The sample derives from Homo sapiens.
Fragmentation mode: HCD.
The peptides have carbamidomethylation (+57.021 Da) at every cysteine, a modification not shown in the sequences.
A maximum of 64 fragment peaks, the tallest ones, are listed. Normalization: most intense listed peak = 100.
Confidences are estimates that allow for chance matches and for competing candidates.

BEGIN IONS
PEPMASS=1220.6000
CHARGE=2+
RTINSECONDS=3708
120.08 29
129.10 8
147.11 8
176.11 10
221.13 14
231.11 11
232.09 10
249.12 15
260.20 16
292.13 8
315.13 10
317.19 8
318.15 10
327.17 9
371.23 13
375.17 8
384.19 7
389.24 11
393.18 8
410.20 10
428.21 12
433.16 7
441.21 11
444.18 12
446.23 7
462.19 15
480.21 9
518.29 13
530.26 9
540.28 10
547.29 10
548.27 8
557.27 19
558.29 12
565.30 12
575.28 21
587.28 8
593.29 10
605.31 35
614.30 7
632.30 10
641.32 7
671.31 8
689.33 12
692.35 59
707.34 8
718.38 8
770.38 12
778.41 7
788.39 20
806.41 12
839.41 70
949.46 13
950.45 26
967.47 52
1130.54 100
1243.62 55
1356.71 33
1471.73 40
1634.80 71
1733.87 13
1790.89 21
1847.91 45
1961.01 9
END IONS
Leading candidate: FTSGSLGGVYDLLYQFSSEELK
Probability correct: 0.99
Mods: none
Error: +0.4 ppm
Bond coverage: 19 of 21
Interpreted peaks: 120.08 immonium F | 129.10 y1-H2O | 147.11 y1 | 221.13 a2 | 231.11 b2-H2O | 232.09 int(SGS) | 249.12 b2 | 260.20 y2 | 292.13 int(YQ) | 318.15 b3-H2O | 371.23 y3-H2O | 375.17 b4-H2O | 389.24 y3 | 393.18 b4 | 433.16 int(SSEE) | 462.19 b5-H2O | 480.21 b5 | 518.29 y4 | 565.30 a6 | 575.28 b6-H2O | 593.29 b6 | 605.31 y5 | 632.30 b7-H2O | 689.33 b8-H2O | 692.35 y6 | 707.34 b8 | 778.41 a9 | 788.39 b9-H2O | 806.41 b9 | 839.41 y7 | 949.46 y8-H2O | 950.45 y8-NH3 | 967.47 y8 | 1130.54 y9 | 1243.62 y10 | 1356.71 y11 | 1471.73 y12 | 1634.80 y13 | 1733.87 y14 | 1790.89 y15 | 1847.91 y16 | 1961.01 y17